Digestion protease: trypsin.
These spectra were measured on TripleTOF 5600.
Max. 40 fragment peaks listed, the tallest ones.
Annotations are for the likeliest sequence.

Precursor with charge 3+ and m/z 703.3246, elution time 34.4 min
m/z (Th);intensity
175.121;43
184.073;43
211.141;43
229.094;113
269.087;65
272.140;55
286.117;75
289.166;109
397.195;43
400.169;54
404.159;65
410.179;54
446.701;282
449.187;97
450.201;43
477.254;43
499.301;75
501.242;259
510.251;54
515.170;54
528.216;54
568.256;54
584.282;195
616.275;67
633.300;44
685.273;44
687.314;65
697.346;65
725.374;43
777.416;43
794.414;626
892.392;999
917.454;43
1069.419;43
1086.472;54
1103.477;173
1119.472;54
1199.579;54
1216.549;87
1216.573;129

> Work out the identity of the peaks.
y1 175.121, b2 229.094, b3-NH3 269.087, y2-NH3 272.140, b3 286.117, y2 289.166, y7++ 446.701, y4 501.242, y5-H3PO4 584.282, b6-NH3 616.275, b6 633.300, b7-NH3 687.314, y7-H3PO4 794.414, y7 892.392, b11-NH3 1086.472, b11 1103.477, y10-NH3 1216.549, b12 1216.573

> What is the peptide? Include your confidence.
NNGYLAANGNNIPLT(+79.97)PDNR, probability 99%

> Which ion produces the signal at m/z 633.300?
The annotation at m/z 633.300 is b6, which stands for the first 6 residues (NNGYLA), charge 1+.